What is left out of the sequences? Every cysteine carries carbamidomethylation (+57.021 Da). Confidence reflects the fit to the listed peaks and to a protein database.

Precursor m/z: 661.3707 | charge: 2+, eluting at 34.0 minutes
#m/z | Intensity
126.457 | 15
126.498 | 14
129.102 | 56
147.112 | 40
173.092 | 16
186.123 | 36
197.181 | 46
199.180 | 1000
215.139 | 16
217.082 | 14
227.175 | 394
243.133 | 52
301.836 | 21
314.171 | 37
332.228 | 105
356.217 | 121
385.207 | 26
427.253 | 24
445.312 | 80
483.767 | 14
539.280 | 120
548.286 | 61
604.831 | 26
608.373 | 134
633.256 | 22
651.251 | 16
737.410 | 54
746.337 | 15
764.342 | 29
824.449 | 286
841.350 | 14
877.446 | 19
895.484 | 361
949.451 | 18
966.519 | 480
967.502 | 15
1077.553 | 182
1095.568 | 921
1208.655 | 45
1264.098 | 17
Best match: LIEAASEYLGKK
Reliability: 99%
Not ruled out: n/a
PTMs: none | Formula: C60H100N14O19 | Theoretical neutral mass: 1320.7289 Da | Precursor error: -1.6 ppm | Share of listed intensity explained: 94% | Cleavages seen: 10 of 11 | Protein's organism: Sordaria macrospora | Precursor neutral mass: 1320.727 Da
Peaks accounted for: {"y1-H2O": 129.102, "y1": 147.112, "internal GK": 186.123, "a2": 199.180, "internal IE-CO": 215.139, "internal SE": 217.082, "b2": 227.175, "internal IE": 243.133, "internal IEA": 314.171, "y3": 332.228, "b3": 356.217, "internal IEAA": 385.207, "b4": 427.253, "y4": 445.312, "y9^2": 483.767, "y10-H2O^2": 539.280, "y10^2": 548.286, "y11^2": 604.831, "y5": 608.373, "y6": 737.410, "y7": 824.449, "y8": 895.484, "y9": 966.519, "y10-H2O": 1077.553, "y10": 1095.568, "y11": 1208.655}

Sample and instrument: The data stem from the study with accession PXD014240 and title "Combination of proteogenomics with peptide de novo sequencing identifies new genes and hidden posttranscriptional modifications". The biological material was derived from Sordaria macrospora. Sample conditions: strain: R19027 (wild type); genotype: wild type; genome: PRJNA391581; material: mycelium; time: 7 days; medium: BMM liquid medium; method: trypsin digestion, pH 8. Digestion enzyme: trypsin.